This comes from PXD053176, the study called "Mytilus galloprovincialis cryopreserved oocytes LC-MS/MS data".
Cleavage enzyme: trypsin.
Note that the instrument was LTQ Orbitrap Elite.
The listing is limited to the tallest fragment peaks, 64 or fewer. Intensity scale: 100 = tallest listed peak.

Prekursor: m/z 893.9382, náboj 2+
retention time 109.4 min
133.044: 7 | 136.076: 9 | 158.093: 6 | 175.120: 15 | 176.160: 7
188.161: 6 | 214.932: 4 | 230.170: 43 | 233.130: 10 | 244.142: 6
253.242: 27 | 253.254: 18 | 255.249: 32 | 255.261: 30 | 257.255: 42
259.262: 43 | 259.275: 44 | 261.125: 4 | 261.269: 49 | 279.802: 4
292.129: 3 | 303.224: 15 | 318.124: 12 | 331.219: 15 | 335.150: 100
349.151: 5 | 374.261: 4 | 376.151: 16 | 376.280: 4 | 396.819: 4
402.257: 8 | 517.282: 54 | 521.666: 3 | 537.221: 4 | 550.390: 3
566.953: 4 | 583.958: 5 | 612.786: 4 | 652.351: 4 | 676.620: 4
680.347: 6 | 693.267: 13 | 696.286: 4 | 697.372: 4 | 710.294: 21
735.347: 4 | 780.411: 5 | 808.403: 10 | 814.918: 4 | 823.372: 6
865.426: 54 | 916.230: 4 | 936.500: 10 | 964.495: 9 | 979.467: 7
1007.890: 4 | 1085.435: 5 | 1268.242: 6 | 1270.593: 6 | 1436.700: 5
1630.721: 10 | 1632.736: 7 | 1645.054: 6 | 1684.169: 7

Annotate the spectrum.
Imm-C(cam)	133.044
Imm-Y	136.076
y1-17	158.093
y1	175.120
cleaved tag	230.170
internal-PY-28	233.130
internal-PY	261.125
internal-YQ	292.129
a1	303.224
y2-17	318.124
b1	331.219
y2	335.150
internal-YQG	349.151
a2	374.261
internal-PYD	376.151
b2	402.257
b3	517.282
a4	652.351
b4	680.347
y5-17	693.267
y5	710.294
a5	780.411
b5	808.403
y6	823.372
b6	865.426
a7	936.500
b7	964.495
y8	979.467
y10	1270.593

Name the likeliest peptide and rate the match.
[+229.1629]-TADYQGVIPYDC[+57.0215]R [very high]

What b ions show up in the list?
b1, b2, b3, b4, b5, b6 and b7.

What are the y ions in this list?
y1, y2, y5, y6, y8 and y10.

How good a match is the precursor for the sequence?
The theoretical m/z is 893.9352, which gives an error of +3.3 ppm.